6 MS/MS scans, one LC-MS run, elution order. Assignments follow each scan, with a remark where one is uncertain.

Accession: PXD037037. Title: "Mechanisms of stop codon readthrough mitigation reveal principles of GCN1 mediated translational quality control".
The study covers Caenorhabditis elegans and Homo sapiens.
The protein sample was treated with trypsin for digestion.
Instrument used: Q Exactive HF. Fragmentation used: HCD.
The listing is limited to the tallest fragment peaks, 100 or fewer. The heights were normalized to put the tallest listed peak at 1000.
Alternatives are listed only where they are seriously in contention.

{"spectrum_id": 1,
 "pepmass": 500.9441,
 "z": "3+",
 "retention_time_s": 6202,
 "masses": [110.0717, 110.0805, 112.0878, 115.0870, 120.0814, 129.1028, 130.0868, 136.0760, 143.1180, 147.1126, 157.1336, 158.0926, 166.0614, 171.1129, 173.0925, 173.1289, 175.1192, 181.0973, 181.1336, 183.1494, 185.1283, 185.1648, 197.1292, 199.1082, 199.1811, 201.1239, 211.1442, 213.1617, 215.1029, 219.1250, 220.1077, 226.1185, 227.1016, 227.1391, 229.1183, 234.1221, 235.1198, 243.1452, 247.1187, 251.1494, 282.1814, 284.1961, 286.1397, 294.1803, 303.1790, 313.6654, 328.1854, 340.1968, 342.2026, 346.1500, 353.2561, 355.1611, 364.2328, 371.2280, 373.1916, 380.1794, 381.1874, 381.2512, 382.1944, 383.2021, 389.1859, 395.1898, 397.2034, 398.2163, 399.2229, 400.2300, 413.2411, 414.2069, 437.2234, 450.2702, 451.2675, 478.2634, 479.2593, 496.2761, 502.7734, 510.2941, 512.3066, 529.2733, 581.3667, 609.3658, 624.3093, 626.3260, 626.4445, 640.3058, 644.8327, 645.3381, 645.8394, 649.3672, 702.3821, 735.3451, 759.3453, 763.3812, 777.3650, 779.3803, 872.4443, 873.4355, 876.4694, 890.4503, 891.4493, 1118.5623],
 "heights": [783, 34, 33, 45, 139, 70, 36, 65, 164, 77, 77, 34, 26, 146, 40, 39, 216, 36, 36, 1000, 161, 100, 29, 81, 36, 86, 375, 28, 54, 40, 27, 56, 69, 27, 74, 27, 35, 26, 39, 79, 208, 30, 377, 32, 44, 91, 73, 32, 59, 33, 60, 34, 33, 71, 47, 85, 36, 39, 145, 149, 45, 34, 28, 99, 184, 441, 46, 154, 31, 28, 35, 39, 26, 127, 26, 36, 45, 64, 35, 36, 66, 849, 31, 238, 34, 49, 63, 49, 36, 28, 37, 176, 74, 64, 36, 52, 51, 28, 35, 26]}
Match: no reliable match
Measured neutral mass: 1499.810 Da

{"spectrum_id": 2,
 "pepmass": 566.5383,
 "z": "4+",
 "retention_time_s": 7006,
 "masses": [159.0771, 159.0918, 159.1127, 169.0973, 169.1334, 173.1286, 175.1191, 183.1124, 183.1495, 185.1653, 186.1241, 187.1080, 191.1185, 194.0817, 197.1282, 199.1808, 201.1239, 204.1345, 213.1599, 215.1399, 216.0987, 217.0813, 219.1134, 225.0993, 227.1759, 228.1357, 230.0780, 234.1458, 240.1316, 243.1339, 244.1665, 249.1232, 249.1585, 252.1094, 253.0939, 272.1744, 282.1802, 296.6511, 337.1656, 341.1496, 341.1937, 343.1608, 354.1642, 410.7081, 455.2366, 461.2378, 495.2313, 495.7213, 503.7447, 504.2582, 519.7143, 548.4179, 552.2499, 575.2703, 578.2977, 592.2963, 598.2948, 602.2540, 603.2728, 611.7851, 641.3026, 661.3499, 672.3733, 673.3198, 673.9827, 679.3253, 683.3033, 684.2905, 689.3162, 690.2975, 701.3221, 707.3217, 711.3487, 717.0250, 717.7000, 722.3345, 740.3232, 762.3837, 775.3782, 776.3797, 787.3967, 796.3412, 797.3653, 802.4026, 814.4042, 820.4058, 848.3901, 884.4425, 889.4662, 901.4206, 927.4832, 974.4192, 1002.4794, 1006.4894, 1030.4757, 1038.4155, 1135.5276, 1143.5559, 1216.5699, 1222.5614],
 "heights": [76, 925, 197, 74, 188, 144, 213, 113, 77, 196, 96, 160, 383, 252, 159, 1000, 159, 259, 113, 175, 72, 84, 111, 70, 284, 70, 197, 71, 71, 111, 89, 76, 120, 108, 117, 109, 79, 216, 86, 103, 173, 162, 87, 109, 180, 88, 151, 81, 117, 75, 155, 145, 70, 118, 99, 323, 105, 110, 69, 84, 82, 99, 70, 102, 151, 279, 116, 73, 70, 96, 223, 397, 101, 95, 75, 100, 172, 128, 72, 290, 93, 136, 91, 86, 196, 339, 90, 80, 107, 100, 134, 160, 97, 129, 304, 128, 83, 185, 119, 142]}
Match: LLNESRDVLSEWLDHNHGK isolated at M+1 - 0.99
PTMs: none
Calculated monoisotopic mass: 2261.1189 Da
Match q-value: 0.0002
Measured neutral mass: 2262.124 Da (M+1 peak)
What each peak is:
204.1345: y2
341.1937: y3
455.2366: y4
592.2963: y5
296.6511: y5^2
707.3217: y6
354.1642: y6^2
820.4058: y7
410.7081: y7^2
1006.4894: y8
503.7447: y8^2
1135.5276: y9
1222.5614: y10
611.7851: y10^2
775.3782: y13^2
598.2948: y15^3
679.3253: y17^3
717.0250: y18^3
227.1759: b2
927.4832: b8
186.1241: y2-H2O
187.1080: y2-NH3
575.2703: y5-NH3
689.3162: y6-H2O
690.2975: y6-NH3
802.4026: y7-H2O
495.2313: y8-NH3^2
603.2728: y10-NH3^2
199.1808: a2
173.1286: internal LS-CO
183.1124: internal LS-H2O
185.1653: internal VL-CO
201.1239: internal LS
213.1599: internal VL
217.0813: internal ES
225.0993: internal DH-CO
228.1357: internal LN
252.1094: internal HN
253.0939: internal DH
159.0918: Imm-W

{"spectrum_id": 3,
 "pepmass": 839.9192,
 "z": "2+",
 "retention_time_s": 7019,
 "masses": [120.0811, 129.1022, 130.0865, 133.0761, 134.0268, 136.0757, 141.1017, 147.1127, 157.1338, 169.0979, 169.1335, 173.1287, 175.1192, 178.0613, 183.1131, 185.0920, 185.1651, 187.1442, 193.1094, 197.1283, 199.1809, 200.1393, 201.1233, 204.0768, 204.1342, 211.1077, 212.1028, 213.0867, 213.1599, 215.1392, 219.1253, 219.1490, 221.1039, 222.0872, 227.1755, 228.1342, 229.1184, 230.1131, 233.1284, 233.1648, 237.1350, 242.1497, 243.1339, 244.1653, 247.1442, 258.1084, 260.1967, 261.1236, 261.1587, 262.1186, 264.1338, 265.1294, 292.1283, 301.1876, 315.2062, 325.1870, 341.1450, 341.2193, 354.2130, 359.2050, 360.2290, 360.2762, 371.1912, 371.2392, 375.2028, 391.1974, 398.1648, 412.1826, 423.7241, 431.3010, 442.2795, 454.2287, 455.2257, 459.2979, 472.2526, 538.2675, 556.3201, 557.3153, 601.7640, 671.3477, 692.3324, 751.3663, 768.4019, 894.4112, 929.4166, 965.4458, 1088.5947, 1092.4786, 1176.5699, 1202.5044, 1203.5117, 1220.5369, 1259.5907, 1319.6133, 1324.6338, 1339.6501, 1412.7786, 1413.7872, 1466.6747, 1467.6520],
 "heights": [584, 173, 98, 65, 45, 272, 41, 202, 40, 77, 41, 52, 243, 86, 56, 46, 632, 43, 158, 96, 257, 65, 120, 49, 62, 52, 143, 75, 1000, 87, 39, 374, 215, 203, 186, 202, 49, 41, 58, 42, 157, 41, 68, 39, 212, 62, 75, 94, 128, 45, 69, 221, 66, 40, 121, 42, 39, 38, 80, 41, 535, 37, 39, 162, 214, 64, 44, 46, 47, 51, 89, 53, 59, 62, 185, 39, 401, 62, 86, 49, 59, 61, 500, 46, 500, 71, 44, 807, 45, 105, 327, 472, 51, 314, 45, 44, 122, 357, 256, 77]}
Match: unknown
Measured neutral mass: 1677.824 Da

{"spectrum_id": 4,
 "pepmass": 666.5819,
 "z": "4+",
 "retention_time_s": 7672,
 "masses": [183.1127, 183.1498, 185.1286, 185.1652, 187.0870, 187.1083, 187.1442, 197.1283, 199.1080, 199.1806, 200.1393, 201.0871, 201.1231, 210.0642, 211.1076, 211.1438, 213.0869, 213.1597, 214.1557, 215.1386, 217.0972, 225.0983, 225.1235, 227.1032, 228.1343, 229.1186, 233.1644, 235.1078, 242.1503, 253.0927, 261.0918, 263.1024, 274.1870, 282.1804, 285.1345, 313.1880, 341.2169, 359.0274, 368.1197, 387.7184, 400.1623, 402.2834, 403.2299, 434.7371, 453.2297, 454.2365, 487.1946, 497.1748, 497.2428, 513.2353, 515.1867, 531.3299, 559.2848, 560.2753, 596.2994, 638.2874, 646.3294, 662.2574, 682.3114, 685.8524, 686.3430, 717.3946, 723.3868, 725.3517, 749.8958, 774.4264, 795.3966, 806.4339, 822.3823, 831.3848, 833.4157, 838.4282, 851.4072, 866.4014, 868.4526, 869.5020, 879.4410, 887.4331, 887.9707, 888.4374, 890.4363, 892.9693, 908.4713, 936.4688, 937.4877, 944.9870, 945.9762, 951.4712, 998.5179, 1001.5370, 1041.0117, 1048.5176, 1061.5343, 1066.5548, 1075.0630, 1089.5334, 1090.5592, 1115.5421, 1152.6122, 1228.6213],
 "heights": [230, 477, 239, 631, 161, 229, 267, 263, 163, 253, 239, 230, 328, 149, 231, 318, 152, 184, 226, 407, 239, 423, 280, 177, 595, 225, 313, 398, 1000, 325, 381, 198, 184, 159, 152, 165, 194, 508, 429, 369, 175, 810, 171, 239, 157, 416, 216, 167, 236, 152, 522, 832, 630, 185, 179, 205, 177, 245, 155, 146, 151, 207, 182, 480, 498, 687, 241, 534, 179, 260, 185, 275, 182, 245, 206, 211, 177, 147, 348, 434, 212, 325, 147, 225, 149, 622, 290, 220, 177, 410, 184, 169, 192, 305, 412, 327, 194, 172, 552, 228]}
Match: FDN[+0.9840]HFINYLNRPEIDGWEVRK - 0.95
PTMs: deamidation on N3
Calculated monoisotopic mass: 2662.2928 Da
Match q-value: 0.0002
Measured neutral mass: 2662.298 Da
What each peak is:
402.2834: y3
531.3299: y4
717.3946: y5
774.4264: y6
387.7184: y6^2
1228.6213: y10
749.8958: y12^2
806.4339: y13^2
887.9707: y14^2
944.9870: y15^2
1001.5370: y16^2
1075.0630: y17^2
263.1024: b2
515.1867: b4
662.2574: b5
831.3848: b13^2
879.4410: y14-NH3^2
936.4688: y15-NH3^2
1066.5548: y17-NH3^2
497.1748: b4-H2O
822.3823: b13-H2O^2
235.1078: a2
487.1946: a4
888.4374: precursor^3
368.1197: internal DN[+0.9840]H
400.1623: internal N[+0.9840]HF

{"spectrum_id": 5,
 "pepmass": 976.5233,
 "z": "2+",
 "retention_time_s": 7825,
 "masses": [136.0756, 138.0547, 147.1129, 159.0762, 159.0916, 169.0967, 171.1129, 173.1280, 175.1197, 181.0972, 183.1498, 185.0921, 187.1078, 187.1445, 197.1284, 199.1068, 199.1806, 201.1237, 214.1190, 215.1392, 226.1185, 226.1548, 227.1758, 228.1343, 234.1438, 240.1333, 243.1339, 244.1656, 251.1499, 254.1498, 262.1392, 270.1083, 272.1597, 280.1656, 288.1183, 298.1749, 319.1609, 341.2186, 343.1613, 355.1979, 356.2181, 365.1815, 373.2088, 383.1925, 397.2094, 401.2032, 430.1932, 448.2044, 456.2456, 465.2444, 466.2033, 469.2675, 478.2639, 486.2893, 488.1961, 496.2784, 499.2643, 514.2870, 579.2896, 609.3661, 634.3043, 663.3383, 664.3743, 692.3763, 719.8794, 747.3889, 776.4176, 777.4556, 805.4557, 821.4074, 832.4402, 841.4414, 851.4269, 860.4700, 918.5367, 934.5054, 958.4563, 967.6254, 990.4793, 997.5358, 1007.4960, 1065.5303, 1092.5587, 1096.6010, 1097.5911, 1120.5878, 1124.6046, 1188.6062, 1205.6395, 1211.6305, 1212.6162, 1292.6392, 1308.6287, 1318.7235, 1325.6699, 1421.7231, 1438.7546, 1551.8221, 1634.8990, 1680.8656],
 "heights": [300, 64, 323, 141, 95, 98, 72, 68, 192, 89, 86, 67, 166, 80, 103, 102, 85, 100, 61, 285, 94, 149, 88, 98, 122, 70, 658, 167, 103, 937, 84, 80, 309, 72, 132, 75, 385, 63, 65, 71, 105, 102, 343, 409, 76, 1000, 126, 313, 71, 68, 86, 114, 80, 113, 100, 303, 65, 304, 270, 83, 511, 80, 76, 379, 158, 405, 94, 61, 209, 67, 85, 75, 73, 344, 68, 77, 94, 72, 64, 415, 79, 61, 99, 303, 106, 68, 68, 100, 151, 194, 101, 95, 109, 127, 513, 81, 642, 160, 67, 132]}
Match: GTIEILNDVHLIK[+58.0055]EGDK - 0.75; something else - 0.25
Measured neutral mass: 1951.032 Da
What each peak is:
147.1129: y1
262.1392: y2
319.1609: y3
448.2044: y4
634.3043: y5
747.3889: y6
860.4700: y7
997.5358: y8
499.2643: y8^2
1096.6010: y9
1211.6305: y10
1325.6699: y11
663.3383: y11^2
1438.7546: y12
719.8794: y12^2
1551.8221: y13
776.4176: y13^2
1680.8656: y14
159.0762: b2
272.1597: b3
401.2032: b4
514.2870: b5
1092.5587: b10
1205.6395: b11
1318.7235: b12
430.1932: y4-H2O
1308.6287: y11-NH3
1421.7231: y12-NH3
254.1498: b3-H2O
383.1925: b4-H2O
496.2784: b5-H2O
609.3661: b6-H2O
244.1656: a3
373.2088: a4
486.2893: a5
187.1445: internal TI-CO
197.1284: internal TI-H2O
199.1806: internal IL-CO
215.1392: internal TI
227.1758: internal IL
228.1343: internal LN
243.1339: internal IE
251.1499: internal HL
341.2186: internal ILN
343.1613: internal LND
356.2181: internal IEI
456.2456: internal ILND
465.2444: internal DVHL
466.2033: internal NDVH
488.1961: internal K[+58.0055]EGD

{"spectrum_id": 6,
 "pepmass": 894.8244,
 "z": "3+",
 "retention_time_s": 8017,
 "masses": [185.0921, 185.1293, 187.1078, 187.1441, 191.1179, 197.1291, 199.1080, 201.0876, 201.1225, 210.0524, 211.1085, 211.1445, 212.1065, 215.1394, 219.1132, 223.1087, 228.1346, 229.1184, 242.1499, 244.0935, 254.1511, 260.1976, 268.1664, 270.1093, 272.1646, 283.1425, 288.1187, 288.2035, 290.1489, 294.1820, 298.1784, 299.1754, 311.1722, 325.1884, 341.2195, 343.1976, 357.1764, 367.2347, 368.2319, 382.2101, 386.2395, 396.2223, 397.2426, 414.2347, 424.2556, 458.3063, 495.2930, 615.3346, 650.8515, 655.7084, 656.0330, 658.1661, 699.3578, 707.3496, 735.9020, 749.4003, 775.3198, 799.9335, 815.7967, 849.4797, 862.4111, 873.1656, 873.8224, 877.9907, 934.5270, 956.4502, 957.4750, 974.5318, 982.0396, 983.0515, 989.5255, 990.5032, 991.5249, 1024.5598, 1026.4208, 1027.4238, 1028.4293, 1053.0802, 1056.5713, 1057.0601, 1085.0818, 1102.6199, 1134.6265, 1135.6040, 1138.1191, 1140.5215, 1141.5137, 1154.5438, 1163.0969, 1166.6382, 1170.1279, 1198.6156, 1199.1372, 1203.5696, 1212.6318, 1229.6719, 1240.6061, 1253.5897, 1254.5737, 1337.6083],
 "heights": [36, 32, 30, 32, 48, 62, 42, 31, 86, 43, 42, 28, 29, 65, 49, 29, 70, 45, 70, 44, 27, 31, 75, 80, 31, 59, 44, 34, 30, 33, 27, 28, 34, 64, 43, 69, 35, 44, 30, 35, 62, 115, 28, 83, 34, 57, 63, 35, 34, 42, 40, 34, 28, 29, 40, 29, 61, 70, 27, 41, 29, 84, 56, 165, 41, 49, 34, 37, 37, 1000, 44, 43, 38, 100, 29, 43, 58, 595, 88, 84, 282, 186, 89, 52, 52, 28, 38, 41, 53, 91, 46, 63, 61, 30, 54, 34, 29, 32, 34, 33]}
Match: ATLGAVGM[+15.9949]PIGVQVAAPPYREEAVLR isolated at M+1 - 0.98
PTMs: oxidation on M8
Calculated monoisotopic mass: 2680.4371 Da
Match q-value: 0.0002
Measured neutral mass: 2681.451 Da (M+1 peak)
What each peak is:
288.2035: y2
458.3063: y4
294.1820: y5^2
1229.6719: y10
615.3346: y10^2
650.8515: y11^2
735.9020: y13^2
799.9335: y14^2
849.4797: y15^2
877.9907: y16^2
934.5270: y17^2
983.0515: y18^2
1056.5713: y19^2
1085.0818: y20^2
1134.6265: y21^2
1170.1279: y22^2
343.1976: b4
414.2347: b5
1212.6318: y10-NH3
1053.0802: y20-CH4SO^2
1102.6199: y21-CH4SO^2
268.1664: b3-H2O
325.1884: b4-H2O
396.2223: b5-H2O
495.2930: b6-H2O
699.3578: b8-H2O
974.5318: b20-H2O^2
386.2395: a5
228.1346: internal GAV
242.1499: internal LGA
341.2195: internal LGAV
367.2347: internal PIGV